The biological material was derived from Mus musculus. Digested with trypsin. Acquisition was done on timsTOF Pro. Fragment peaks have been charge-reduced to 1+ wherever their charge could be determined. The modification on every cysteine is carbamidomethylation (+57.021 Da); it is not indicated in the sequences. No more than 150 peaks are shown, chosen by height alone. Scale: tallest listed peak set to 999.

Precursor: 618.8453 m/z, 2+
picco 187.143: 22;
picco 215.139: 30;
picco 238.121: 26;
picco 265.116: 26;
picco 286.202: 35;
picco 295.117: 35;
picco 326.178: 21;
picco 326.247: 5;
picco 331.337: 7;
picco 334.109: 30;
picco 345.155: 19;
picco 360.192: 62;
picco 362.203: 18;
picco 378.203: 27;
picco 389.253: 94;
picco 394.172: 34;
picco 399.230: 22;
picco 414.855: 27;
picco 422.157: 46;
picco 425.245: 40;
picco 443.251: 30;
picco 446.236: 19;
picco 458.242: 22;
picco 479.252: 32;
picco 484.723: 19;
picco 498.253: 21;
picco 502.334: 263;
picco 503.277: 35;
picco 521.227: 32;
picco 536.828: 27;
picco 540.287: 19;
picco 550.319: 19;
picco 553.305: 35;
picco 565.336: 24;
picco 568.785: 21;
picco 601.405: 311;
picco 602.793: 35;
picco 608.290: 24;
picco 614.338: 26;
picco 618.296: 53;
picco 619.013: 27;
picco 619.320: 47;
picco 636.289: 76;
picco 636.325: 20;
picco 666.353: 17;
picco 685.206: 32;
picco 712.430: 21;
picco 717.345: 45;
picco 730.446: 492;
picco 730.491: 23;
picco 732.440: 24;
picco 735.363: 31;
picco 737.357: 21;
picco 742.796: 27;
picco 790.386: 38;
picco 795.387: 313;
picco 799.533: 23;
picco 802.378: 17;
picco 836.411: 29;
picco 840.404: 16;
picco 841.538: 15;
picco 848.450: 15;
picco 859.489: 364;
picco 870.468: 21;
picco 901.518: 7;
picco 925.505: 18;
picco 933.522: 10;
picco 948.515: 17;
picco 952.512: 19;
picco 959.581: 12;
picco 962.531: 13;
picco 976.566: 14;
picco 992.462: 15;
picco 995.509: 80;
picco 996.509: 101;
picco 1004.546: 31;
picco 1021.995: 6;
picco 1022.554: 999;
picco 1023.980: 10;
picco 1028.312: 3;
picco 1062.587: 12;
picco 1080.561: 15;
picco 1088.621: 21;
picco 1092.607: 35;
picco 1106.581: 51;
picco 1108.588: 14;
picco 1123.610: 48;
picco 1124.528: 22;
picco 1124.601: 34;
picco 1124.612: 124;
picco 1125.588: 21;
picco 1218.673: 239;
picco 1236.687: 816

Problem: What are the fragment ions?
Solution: y2 389.253, y3 502.334, y4 601.405, y5 730.446, y6 859.489, y7 1022.554, y8 1123.610, b2 215.139, b3 378.203, b5 636.289, b6 735.363, b7 848.450, b8 1062.587, y5-H2O 712.430, y7-H2O 1004.546, y7-NH3^2 503.277, y8-NH3 1106.581, y8-H2O^2 553.305, b3-H2O 360.192, b6-H2O 717.345, a2 187.143, a5 608.290, prec 1236.687, int YEE 422.157, int YEEV 521.227

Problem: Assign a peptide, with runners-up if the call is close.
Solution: LTYEEVLK[+86.0368]R
Confidence: highly likely